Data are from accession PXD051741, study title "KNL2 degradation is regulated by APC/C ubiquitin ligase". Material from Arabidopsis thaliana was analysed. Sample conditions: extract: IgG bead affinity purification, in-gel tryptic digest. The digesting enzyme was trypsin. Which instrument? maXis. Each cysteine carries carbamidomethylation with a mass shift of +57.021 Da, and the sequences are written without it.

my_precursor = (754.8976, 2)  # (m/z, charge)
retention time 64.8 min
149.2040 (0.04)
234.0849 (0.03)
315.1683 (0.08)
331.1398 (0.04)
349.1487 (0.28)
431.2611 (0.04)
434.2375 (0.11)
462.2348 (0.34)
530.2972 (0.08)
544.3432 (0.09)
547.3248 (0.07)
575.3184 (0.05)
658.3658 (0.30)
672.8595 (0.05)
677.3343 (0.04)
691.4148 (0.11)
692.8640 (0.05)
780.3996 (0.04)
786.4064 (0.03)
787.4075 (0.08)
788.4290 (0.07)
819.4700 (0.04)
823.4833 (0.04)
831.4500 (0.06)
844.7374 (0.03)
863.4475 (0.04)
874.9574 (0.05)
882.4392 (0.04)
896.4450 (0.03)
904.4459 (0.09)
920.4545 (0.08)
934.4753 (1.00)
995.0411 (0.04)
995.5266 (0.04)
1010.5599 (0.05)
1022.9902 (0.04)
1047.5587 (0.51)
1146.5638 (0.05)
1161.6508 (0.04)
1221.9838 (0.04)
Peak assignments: internal SNL (315.1683) | b3-H2O (331.1398) | b3 (349.1487) | a4 (434.2375) | b4 (462.2348) | a5 (547.3248) | b5 (575.3184) | y5 (658.3658) | y6 (787.4075) | y7 (934.4753) | y8 (1047.5587)
Candidate: FSNLIFEPLWSR (prob. 0.90)
Modified residues: none; Molecular formula: C73H105N17O18; Calculated mass: 1507.7823 Da; Mass error: -1.1 ppm; Matched intensity: 66%; Backbone bonds with an ion: 5 of 11; Residues the ladder does not order: F1-N3, P8-R12